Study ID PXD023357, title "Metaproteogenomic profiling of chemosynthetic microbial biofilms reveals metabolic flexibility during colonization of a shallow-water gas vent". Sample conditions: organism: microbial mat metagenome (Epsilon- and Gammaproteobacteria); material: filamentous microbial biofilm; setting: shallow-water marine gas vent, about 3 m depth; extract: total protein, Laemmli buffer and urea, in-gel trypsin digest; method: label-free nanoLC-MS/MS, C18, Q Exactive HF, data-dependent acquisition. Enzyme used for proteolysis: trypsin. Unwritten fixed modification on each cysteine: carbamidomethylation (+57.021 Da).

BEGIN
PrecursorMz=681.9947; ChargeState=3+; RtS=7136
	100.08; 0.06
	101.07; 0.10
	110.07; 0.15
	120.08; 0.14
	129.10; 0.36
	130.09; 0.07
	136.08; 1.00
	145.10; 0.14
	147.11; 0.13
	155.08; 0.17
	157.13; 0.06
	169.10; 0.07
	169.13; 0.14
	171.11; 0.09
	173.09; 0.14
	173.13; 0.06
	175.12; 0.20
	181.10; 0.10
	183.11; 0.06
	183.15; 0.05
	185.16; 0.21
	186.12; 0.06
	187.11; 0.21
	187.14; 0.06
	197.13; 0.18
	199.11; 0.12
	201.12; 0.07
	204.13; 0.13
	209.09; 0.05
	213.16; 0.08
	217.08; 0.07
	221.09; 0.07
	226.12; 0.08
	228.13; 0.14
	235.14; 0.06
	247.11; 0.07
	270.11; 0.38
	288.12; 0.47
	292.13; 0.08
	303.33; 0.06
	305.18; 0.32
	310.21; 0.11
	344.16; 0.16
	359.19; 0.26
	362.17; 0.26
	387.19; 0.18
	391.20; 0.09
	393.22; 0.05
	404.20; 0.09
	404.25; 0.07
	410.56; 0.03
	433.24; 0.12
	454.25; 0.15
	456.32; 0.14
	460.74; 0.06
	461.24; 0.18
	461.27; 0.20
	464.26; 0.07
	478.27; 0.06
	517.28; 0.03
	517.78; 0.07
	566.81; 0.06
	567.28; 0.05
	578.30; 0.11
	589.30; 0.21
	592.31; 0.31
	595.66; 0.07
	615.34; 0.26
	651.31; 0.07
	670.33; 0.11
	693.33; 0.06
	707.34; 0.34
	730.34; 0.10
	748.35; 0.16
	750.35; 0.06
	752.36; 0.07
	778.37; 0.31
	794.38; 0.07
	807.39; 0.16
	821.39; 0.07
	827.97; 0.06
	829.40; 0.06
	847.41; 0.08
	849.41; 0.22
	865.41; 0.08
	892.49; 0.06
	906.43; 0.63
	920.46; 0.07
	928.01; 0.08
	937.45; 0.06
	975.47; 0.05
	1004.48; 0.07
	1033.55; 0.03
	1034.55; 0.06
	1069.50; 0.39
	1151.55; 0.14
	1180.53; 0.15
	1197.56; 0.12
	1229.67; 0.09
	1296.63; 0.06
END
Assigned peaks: {"147.11": "y1 +K", "204.13": "y2 +G", "305.18": "y3 +T", "404.25": "y4 +V", "461.27": "y5 +G", "592.31": "y6 +M", "707.34": "y7 +D", "778.37": "y8 +A", "849.41": "y9 +A", "906.43": "y10 +G", "1069.50": "y11 +Y", "1197.56": "y12 +Q", "1296.63": "y13 +V", "730.34": "y14^2+ +Y", "829.40": "y16^2+ +PT", "173.09": "b2 +AT", "288.12": "b3 +D", "387.19": "b4 +V", "748.35": "b7 +PTY", "847.41": "b8 +V", "975.47": "b9 +Q", "129.10": "y1-H2O", "130.09": "y1-NH3", "186.12": "y2-H2O", "187.11": "y2-NH3", "1180.53": "y12-NH3", "155.08": "b2-H2O", "270.11": "b3-H2O", "567.28": "b6-H2O", "145.10": "a2", "359.19": "a4", "169.13": "VP-CO internal", "171.11": "PT-CO internal", "173.13": "VT-CO internal", "181.10": "PT-H2O internal", "183.11": "VT-H2O internal", "197.13": "VP internal", "199.11": "PT internal", "201.12": "VT internal", "217.08": "TD internal", "221.09": "YG internal", "228.13": "VQ internal", "292.13": "QY internal", "344.16": "PTY-H2O internal", "362.17": "PTY internal", "391.20": "YVQ internal", "461.24": "VPTY internal", "589.30": "PTYVQ internal", "752.36": "PTYVQY internal", "101.07": "Q immonium", "136.08": "Y immonium"}
Possible sequences: {"ATDVPTYVQYGAADMGVTGK": 0.99}
Mods: none
Formula: C89H138N22O31S
Monoisotopic mass: 2042.9619 Da
Precursor error: +0.2 ppm
Cleavages seen: 17 of 19
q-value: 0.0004
Stretches of unproven order: A1-T2, P5-T6